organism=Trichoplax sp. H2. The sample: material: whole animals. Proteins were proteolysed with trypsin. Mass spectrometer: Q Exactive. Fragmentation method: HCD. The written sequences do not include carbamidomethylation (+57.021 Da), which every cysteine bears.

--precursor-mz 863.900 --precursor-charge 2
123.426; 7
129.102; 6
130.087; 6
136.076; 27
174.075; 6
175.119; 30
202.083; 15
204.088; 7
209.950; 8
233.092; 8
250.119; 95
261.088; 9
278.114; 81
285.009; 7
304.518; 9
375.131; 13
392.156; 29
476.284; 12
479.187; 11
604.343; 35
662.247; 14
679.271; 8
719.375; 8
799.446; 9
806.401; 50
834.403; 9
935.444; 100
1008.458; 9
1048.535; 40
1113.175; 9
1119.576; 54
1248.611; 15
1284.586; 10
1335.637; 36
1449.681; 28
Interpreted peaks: 175.119 (y1 +R), 476.284 (y4 +STI), 604.343 (y5 +Q), 719.375 (y6 +D), 806.401 (y7 +S), 935.444 (y8 +E), 1048.535 (y9 +I), 1119.576 (y10 +A), 1248.611 (y11 +E), 1335.637 (y12 +S), 1449.681 (y13 +N), 278.114 (b2 +NY), 392.156 (b3 +N), 479.187 (b4 +S), 679.271 (b6 +EA), 261.088 (b2-NH3), 375.131 (b3-NH3), 662.247 (b6-NH3), 250.119 (a2), 202.083 (internal NS), 136.076 (Imm-Y)
Potential peptides:
#1 NYNSEAIESDQSTIR - 99%
Elemental formula: C70H111N21O30
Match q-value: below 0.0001